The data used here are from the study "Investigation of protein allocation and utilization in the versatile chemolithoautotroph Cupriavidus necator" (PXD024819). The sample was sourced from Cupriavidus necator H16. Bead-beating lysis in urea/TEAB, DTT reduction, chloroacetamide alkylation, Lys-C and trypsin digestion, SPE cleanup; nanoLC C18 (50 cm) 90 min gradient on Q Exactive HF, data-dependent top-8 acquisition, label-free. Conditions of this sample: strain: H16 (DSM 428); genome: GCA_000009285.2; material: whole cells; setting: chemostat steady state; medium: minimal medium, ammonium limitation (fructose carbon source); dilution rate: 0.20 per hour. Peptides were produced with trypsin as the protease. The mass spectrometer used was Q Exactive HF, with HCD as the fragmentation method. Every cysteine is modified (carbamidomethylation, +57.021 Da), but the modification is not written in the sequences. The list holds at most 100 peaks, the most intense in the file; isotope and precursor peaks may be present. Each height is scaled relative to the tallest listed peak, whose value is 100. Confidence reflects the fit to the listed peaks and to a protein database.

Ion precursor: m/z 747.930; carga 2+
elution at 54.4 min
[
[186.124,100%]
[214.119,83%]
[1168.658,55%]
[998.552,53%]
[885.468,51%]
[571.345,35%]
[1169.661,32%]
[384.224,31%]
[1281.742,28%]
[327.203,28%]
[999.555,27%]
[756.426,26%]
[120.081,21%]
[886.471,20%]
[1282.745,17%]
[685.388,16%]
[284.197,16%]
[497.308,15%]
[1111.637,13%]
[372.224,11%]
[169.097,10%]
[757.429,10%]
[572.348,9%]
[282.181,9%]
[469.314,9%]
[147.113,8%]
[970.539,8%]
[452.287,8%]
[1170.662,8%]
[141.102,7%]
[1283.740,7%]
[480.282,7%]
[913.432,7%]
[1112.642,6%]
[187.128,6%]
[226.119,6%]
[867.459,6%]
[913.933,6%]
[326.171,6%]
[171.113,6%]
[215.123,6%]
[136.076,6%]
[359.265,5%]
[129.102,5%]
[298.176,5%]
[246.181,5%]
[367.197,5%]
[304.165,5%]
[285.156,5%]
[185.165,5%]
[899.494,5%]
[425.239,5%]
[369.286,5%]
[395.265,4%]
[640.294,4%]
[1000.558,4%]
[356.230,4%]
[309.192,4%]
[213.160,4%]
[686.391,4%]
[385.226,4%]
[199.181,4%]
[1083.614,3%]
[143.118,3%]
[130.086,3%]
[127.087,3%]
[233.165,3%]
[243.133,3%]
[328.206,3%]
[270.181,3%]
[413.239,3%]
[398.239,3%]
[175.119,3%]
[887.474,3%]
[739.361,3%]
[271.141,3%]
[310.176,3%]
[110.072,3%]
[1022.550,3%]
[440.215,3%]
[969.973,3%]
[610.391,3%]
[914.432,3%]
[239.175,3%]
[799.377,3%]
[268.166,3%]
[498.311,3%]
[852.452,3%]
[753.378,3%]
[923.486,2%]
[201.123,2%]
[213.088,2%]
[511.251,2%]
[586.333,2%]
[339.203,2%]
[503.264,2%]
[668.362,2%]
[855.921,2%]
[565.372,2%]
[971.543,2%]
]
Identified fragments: [(147.113, "y1"), (246.181, "y2"), (359.265, "y3"), (571.345, "y5"), (685.388, "y6"), (756.426, "y7"), (885.468, "y8"), (998.552, "y9"), (1111.637, "y10"), (1168.658, "y11"), (1281.742, "y12"), (214.119, "b2"), (327.203, "b3"), (384.224, "b4"), (497.308, "b5"), (610.391, "b6"), (129.102, "y1-H2O"), (130.086, "y1-NH3"), (668.362, "y6-NH3"), (867.459, "y8-H2O"), (309.192, "b3-H2O"), (310.176, "b3-NH3"), (367.197, "b4-NH3"), (480.282, "b5-NH3"), (186.124, "a2"), (356.230, "a4"), (469.314, "a5"), (143.118, "internal LG-CO"), (171.113, "internal LG"), (213.088, "internal PD"), (243.133, "internal IE"), (270.181, "internal VLG"), (284.197, "internal LGL"), (326.171, "internal PDL"), (413.239, "internal GLIE"), (425.239, "internal PDLV"), (440.215, "internal NPDL"), (187.128, "a2 13C"), (215.123, "b2 13C"), (328.206, "b3 13C"), (385.226, "b4 13C"), (498.311, "b5 13C"), (572.348, "y5 13C"), (686.391, "y6 13C"), (757.429, "y7 13C"), (886.471, "y8 13C"), (887.474, "y8 13C2"), (999.555, "y9 13C"), (1000.558, "y9 13C2"), (1112.642, "y10 13C"), (1169.661, "y11 13C"), (1170.662, "y11 13C2"), (1282.745, "y12 13C")]
ID: NVLGLIEANPDLVK (confident)
Modifications: none | Chemical formula: C67H115N17O21 | Intensity explained: 79% | Backbone bonds with an ion: 11 of 13 | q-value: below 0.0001 | Protein match: NAD-reducing hydrogenase HoxS subunit beta (hoxH, P22320) | Residues: 135-148 | Observed mass: 1493.845 Da | Stretches of unproven order: N1-V2, P10-D11
Apparently also in the isolation window: IVSLIAAELSVQPR (2+), giving y1 175.119, b2 213.160, y5 586.333, y8 899.494, y10 1083.614, y12 1283.740